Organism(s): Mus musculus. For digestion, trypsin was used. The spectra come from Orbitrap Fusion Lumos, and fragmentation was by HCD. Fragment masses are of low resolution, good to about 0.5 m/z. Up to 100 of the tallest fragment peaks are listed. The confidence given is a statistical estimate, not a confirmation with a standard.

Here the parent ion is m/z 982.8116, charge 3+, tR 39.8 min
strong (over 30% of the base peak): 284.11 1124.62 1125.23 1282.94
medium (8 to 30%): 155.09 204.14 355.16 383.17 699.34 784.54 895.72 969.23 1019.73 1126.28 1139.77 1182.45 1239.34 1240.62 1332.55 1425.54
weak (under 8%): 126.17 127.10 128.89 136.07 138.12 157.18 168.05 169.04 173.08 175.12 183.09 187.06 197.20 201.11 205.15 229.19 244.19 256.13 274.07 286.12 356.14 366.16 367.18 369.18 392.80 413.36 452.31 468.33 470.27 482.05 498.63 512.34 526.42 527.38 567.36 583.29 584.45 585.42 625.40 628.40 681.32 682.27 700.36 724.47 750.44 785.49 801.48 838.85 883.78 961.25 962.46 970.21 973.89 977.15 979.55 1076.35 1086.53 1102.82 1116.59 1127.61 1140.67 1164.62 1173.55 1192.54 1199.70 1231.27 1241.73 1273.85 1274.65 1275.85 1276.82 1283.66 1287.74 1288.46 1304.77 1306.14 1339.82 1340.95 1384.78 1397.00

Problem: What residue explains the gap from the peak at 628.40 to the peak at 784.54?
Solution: Between the peaks lies a gap of 156.14, matching arginine (R), for which the residue mass is 156.10.

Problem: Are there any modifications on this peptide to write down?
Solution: No, none.

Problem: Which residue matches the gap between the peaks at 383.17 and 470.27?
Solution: With a residue mass of 87.03, serine (S) matches the gap of 87.10.

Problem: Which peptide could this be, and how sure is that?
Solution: PGEVSNDPITFNTNLMGYPDRPGWLR, confident

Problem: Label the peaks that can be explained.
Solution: 1124.62: y19++; 1282.94: y22++; 284.11: b3; 1182.45: y20++; 1019.73: y17++; 1332.55: y23++; 1239.34: y21++; 699.34: b7; 383.17: b4; 1425.54: y25++; 895.72: y15++; 155.09: b2; 355.16: a4; 784.54: y6; 969.23: y16++; 175.12: y1; 700.36: b7 isotope; 256.13: a3; 628.40: y5; 682.27: b7-NH3; 470.27: b5; 785.49: y6 isotope; 681.32: b7-H2O; 136.07: Imm-Y; 979.55: y8-NH3

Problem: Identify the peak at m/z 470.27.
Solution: m/z 470.27: b5, the first 5 residues (PGEVS), charge 1+.